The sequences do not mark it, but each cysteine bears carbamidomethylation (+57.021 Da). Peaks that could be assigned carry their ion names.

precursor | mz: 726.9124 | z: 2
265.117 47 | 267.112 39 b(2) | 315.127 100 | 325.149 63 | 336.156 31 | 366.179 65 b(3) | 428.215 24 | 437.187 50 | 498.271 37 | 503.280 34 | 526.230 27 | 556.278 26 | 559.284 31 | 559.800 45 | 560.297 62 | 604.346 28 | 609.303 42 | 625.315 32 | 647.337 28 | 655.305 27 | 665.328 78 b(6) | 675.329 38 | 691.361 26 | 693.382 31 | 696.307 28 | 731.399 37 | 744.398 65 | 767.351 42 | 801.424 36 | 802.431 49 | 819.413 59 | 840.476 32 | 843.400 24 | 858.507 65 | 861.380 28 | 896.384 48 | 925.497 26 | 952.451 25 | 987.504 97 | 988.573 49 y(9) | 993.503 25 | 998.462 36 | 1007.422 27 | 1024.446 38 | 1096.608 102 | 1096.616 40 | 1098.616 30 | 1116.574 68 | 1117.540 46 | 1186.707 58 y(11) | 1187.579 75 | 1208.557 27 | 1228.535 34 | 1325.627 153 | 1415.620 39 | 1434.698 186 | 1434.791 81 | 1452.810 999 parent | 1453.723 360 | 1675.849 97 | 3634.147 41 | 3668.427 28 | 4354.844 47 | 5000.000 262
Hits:
- HEVVEAIVTQVTK (high, 90%)
Formula: C64H109N17O21
Monoisotopic mass: 1451.7984 Da
Mass error: +8.2 ppm
Share of listed intensity explained: 28%
Bond coverage: 4 of 12
Neutral mass: 1451.810 Da
Order not shown by the fragments: H1-E2, E5-A6, I7-K13

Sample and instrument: The sample derives from Adineta vaga. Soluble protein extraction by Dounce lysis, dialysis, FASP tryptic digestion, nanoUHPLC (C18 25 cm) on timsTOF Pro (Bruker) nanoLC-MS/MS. Conditions of this sample: material: whole animal soluble protein extract. Cleavage enzyme: trypsin. These spectra were measured on timsTOF Pro.